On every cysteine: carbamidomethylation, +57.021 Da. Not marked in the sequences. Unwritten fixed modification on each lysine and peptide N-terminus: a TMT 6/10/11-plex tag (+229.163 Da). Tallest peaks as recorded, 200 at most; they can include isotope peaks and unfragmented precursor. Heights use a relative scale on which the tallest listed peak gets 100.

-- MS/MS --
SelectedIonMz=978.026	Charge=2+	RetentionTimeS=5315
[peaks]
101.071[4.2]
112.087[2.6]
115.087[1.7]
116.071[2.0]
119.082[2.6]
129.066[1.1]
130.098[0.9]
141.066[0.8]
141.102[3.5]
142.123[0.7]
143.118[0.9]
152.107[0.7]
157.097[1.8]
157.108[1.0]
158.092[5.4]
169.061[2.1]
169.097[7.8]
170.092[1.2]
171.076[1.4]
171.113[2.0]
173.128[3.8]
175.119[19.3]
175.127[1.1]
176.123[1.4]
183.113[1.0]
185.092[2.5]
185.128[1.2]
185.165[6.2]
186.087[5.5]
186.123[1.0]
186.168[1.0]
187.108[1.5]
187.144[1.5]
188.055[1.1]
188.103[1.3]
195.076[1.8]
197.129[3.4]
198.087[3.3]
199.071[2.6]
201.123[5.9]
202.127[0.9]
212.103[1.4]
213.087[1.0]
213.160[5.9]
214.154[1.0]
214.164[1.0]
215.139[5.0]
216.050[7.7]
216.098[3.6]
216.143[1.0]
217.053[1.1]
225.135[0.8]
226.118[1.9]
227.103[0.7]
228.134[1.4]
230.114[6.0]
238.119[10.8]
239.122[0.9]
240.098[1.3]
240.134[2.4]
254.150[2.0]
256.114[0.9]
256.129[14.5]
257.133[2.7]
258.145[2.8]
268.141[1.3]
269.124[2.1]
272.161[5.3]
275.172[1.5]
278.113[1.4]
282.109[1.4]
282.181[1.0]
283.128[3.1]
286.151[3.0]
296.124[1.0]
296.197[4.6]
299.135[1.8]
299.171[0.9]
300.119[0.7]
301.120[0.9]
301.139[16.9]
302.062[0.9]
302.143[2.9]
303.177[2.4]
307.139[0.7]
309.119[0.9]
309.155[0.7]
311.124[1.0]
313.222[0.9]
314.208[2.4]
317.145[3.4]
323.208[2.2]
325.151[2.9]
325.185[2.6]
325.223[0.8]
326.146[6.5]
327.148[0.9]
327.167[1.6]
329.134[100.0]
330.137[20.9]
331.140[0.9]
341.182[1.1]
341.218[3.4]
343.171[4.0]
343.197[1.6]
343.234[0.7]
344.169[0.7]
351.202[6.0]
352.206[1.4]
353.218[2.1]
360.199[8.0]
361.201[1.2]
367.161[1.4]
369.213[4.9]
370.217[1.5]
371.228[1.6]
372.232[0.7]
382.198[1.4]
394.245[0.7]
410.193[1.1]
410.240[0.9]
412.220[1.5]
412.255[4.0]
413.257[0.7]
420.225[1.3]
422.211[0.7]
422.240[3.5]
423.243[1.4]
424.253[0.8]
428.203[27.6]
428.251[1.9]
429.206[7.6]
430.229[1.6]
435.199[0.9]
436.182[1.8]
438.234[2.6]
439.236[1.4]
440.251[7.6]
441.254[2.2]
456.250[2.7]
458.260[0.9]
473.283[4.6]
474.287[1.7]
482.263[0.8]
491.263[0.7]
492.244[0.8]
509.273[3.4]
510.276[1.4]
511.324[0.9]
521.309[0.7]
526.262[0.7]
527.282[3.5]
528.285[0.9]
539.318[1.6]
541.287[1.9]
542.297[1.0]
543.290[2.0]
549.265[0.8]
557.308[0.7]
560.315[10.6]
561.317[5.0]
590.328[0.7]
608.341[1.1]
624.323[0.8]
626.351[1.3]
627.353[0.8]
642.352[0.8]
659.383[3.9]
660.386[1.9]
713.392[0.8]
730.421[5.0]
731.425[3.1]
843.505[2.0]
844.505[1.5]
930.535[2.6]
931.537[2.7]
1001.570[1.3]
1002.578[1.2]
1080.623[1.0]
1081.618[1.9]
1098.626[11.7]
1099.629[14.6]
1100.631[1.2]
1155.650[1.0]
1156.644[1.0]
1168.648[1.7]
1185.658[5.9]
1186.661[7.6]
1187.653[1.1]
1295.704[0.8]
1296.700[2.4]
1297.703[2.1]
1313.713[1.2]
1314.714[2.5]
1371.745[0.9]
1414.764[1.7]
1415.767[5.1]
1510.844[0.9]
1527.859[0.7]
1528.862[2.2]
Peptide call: M[Oxidation]YDSVLALSAALQATR, probability 90%
Theoretical neutral mass: 1954.0397 Da; Matched intensity: 9%; Bonds covered: 5 of 15; Neutral mass: 1954.037 Da
Fragment matches: y1 175.119, y6 659.383, y7 730.421, y9 930.535, y10 1001.570, y1-H2O 157.108, y1-NH3 158.092, y6-NH3 642.352, y7-NH3 713.392, Q immonium 101.071, R-NH3 immonium 112.087, y1 M+1 176.123, y6 M+1 660.386, y7 M+1 731.425, y9 M+1 931.537, y10 M+1 1002.578

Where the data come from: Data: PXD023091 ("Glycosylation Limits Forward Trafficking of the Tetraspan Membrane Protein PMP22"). The sample was sourced from Homo sapiens. Experimental condition: strain: HEK293; material: cell lysate; treatment: anti-myc co-immunoprecipitation (PMP22 bait); extract: anti-myc immunoprecipitate; method: TMT 6-plex, MudPIT LC-MS/MS. The digestion used trypsin. Fragmentation by HCD.